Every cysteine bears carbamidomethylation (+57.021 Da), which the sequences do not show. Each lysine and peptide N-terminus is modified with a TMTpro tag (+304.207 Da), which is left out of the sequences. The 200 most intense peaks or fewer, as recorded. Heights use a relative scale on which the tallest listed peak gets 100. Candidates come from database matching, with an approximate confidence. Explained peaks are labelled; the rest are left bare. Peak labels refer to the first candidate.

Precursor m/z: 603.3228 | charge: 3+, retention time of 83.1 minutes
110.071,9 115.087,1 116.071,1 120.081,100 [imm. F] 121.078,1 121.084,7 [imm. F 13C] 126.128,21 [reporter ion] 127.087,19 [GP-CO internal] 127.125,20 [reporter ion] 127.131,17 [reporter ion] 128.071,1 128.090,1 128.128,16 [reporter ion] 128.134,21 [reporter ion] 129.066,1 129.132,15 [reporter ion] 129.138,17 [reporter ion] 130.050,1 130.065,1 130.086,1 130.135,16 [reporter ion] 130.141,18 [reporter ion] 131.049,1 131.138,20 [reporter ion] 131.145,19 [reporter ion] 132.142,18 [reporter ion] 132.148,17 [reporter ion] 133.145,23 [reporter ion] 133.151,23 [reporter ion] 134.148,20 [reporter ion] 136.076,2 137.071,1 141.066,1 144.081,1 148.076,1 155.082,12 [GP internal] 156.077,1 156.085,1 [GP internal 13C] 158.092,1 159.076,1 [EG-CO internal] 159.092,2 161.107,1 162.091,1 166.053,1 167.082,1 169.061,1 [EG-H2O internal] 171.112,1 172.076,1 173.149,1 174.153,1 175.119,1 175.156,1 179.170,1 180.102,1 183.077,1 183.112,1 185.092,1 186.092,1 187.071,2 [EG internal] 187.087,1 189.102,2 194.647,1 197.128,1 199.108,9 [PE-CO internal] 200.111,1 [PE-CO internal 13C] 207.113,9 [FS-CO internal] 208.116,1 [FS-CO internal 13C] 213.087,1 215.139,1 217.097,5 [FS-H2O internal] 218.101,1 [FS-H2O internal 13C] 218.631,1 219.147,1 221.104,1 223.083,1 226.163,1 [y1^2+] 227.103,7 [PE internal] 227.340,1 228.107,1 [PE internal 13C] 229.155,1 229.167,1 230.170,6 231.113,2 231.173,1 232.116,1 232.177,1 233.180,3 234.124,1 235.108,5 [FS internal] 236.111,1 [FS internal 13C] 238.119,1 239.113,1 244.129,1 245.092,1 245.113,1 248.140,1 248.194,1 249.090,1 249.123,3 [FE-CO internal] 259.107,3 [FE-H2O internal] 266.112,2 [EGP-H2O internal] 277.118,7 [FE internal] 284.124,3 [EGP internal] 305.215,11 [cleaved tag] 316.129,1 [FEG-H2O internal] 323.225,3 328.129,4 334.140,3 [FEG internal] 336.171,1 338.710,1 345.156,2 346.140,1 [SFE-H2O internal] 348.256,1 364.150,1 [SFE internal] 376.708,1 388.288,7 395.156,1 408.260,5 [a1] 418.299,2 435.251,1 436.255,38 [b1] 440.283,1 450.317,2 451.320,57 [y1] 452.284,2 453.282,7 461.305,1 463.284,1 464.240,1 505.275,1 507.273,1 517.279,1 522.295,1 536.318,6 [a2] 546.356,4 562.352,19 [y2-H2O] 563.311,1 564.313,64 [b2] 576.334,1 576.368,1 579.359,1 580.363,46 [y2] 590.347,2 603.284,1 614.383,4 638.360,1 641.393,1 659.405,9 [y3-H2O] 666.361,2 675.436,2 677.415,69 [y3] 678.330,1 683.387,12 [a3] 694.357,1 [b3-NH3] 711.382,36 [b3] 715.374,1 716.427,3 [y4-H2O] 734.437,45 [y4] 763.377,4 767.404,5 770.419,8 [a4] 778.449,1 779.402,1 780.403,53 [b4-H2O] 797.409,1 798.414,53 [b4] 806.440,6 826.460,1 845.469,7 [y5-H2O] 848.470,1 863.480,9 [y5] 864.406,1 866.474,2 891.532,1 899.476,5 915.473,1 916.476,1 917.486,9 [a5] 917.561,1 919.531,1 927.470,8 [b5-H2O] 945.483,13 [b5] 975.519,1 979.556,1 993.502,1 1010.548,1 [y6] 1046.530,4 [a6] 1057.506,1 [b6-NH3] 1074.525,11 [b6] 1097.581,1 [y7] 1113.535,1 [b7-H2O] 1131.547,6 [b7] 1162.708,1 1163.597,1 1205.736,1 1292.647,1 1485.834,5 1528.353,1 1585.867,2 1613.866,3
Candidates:
#1 MQFSFEGPEK (confidence 0.99)
Modified residues: only the fixed ones
Chemical formula: C70[13C]14H128N14[15N]4O23S
Explained intensity: 88%
Bond coverage: 9 of 9
Protein's organism: Rattus norvegicus

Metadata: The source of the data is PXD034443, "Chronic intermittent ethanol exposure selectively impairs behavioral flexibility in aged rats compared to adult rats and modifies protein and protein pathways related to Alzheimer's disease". Sampled organism(s): Rattus norvegicus. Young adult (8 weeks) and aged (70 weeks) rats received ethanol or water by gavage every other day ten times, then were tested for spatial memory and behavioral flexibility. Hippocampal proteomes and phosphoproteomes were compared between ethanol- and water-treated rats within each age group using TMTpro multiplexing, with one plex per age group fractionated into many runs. Experimental condition: material: hippocampus; time: young adult (8 weeks old at start); tmt mix: ethanol gavage and water gavage rats; fraction: 7. Digestion: trypsin. Spectra were acquired on Q Exactive HF.